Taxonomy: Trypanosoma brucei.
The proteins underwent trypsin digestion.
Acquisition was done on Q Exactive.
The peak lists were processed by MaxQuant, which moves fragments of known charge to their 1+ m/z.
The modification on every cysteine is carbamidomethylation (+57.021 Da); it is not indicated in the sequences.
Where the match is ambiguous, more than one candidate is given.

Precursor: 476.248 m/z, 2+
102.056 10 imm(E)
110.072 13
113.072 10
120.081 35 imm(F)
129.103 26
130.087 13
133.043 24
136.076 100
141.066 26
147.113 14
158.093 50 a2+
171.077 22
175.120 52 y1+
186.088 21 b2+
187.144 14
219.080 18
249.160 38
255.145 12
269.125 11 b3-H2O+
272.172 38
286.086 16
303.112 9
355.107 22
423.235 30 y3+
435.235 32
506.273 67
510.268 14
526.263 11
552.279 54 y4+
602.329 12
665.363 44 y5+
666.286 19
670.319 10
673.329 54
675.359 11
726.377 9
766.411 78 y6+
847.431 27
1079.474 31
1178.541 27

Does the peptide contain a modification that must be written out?
No, nothing to report.

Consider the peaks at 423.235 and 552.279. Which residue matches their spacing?
Here the gap is 129.044, a match for glutamate (E) with its residue mass of 129.043.

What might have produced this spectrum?
NATLEFTR
Certainty: 99%